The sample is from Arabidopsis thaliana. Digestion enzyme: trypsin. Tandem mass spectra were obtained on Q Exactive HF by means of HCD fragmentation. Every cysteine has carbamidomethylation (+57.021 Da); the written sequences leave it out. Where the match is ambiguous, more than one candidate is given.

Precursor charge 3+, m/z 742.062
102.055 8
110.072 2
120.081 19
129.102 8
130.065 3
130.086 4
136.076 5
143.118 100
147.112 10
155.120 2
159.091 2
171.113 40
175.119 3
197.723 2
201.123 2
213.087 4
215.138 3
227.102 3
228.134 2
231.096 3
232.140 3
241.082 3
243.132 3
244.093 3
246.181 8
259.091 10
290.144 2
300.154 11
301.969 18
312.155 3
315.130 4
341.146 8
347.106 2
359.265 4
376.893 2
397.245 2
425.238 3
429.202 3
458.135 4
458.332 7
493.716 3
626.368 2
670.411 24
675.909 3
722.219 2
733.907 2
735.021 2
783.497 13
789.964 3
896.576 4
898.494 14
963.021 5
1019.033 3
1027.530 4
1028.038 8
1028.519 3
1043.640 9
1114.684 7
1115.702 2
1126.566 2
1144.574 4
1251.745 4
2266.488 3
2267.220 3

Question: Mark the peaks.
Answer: 147.112 y1+ +K, 246.181 y2+ +V, 359.265 y3+ +L, 458.332 y4+ +V, 670.411 y6+ +PD, 783.497 y7+ +L, 896.576 y8+ +L, 1043.640 y9+ +F, 1114.684 y10+ +A, 1251.745 y11+ +H, 626.368 y11++, 675.909 y12++ +V, 789.964 y14++ +ID, 898.494 y16++ +GC, 963.021 y17++ +E, 1027.530 y18++ +E, 171.113 b2+ +GI, 300.154 b3+ +E, 429.202 b4+ +E, 129.102 y1-H2O+, 130.086 y1-NH3+, 1019.033 y18-NH3++, 143.118 a2+, 213.087 int. PD, 215.138 int. IE-CO, 231.096 int. EE-CO, 241.082 int. EE-H2O, 243.132 int. IE, 259.091 int. EE, 312.155 int. PDV, 425.238 int. LPDV, 102.055 imm. E, 110.072 imm. H, 120.081 imm. F, 1028.038 y18++ 13C

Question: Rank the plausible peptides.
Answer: {"GIEEGCIDVHAFLLPDVLVK": "firm"}

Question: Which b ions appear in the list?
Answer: b2, b3 and b4.

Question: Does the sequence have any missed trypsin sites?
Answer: It has none.